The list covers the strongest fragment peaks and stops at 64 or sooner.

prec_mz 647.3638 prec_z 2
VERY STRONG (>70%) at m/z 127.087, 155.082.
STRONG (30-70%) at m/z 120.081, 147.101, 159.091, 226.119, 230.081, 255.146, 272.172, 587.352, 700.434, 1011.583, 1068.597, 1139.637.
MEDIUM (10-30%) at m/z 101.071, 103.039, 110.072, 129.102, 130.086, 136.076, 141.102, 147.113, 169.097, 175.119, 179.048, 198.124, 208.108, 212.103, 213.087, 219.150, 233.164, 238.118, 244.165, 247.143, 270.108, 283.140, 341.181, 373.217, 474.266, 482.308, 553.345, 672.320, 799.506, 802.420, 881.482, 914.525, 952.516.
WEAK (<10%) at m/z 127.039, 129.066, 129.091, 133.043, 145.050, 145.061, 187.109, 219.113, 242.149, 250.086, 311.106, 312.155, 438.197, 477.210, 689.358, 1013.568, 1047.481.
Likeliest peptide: GPAGPDVLLTTPR
Certainty: secure
Next best: none in contention
Precursor error: +3.2 ppm; Backbone bonds with an ion: 11 of 12; Protein match: Cilia- and flagella-associated protein 43 (CHLRE_08g374700v5, A0A2K3DHL8); Species: Chlamydomonas reinhardtii; Residues the ladder does not order: G1-P2
Assigned peaks: 101.07 (int AG-CO); 127.09 (a2); 129.07 (int AG); 141.10 (int PA-CO); 155.08 (b2); 169.10 (int PA); 175.12 (y1); 198.12 (a3); 208.11 (b3-H2O); 213.09 (int PD); 226.12 (b3); 255.15 (y2-NH3); 270.11 (int GPD); 272.17 (y2); 283.14 (b4); 312.16 (int PDV); 373.22 (y3); 438.20 (int PAGPD); 474.27 (y4); 477.21 (b6-H2O); 587.35 (y5); 689.36 (b8-H2O); 700.43 (y6); 799.51 (y7); 914.53 (y8); 1011.58 (y9); 1068.60 (y10); 1139.64 (y11)

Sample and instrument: Species of origin: Chlamydomonas reinhardtii. The sample: strain: 21gr (CC-1690, mt+); genotype: wild type; material: cilia. Digestion protease: trypsin. The instrument was Q Exactive HF, and the fragmentation method was HCD.